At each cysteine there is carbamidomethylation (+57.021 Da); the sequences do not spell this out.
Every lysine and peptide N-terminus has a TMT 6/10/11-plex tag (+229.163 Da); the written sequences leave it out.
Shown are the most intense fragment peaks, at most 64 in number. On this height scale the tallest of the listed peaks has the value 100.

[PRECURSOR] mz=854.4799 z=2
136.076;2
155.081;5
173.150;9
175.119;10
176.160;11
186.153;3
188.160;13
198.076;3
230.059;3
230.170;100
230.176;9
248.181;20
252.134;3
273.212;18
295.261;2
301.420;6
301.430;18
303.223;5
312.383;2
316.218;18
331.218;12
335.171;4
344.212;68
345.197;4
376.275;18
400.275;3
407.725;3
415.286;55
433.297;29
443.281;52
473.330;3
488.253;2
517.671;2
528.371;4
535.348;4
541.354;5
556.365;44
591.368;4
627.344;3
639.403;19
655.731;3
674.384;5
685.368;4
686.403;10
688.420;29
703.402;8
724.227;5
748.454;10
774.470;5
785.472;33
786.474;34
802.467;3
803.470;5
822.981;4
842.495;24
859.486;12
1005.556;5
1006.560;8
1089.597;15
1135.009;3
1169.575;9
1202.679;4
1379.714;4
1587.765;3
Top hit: NVLM[Oxidation]YGPPGTGK
How sure: 99%
PTMs: oxidation on M4
Molecular formula: C71[13C]8H128N16[15N]2O21S
Bond coverage: 10 of 11
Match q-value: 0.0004
From protein: ATPase family AAA domain-containing protein 3A (Atad3a, Q925I1)
Residues: 346-357
Precursor neutral mass: 1706.945 Da
Order not shown by the fragments: G9-T10
Peak identities: {"imm. Y": 136.076, "int(GP)": 155.081, "tag ion": 230.170, "int(GPP)": 252.134, "a1": 316.218, "b1": 344.212, "y1": 376.275, "a2": 415.286, "y2": 433.297, "b2": 443.281, "a3": 528.371, "b3": 556.365, "y4": 591.368, "b4-CH4SO": 639.403, "y5": 688.420, "b4": 703.402, "y6": 785.472, "b5-CH4SO": 802.467, "y7": 842.495, "b6-CH4SO": 859.486, "y8": 1005.556}

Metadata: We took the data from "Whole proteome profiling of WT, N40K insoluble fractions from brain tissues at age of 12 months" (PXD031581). The sample originates from Mus musculus. Sample conditions: run type: fraction series; material: hippocampus; time: 12 months of age; extract: RIPA-insoluble fraction (8 M urea, 2% SDS); tmt mix: wild type and N40K transgenic; fraction: 29. Digestion protease: trypsin. Run on Q Exactive HF, fragmented with HCD.